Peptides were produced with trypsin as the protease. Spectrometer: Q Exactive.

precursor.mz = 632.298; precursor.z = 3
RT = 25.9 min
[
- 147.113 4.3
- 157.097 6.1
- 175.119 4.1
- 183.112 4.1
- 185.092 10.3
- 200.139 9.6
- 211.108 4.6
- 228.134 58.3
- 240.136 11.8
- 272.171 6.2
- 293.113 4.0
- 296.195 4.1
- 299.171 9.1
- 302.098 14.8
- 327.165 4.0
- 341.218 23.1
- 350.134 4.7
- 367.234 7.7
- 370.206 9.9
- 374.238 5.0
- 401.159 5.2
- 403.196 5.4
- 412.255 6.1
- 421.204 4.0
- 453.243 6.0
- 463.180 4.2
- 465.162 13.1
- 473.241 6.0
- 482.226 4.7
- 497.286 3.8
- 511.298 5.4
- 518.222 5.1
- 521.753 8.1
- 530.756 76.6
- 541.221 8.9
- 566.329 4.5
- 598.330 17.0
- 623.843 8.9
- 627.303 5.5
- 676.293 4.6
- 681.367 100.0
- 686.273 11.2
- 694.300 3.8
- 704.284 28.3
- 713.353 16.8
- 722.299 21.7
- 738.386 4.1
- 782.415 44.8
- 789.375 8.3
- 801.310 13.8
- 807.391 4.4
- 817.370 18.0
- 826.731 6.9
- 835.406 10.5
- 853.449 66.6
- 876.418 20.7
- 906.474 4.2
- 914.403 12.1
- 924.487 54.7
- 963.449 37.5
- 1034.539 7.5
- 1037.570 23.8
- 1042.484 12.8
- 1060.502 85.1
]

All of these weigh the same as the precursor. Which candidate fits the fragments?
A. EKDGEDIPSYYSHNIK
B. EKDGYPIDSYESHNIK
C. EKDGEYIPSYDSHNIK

(C)
Match counts for b and y ions: 4 for A, 4 for B and 11 for C.

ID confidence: near certain, 99%
Annotation:
ion	m/z
y1	147.113
b2-H2O	240.136
int. DGE	302.098
int. GEY	350.134
y3	374.238
int. PSYD	463.180
int. DGEY	465.162
y8 2+	482.226
y4	511.298
y9-H2O 2+	521.753
y9 2+	530.756
b5-H2O	541.221
y5	598.330
a6	694.300
b6-H2O	704.284
y6	713.353
b6	722.299
b7-H2O	817.370
y7	876.418
y8	963.449
y9-H2O	1042.484
y9	1060.502
Probable co-eluting peptide: INLAATPSPQPR/2 at m/z 632.85, with y1 175.119, b2 228.134, y2 272.171, b3 341.218, b4 412.255, y6 681.367, y7 782.415, y8 853.449, y9 924.487, y10 1037.570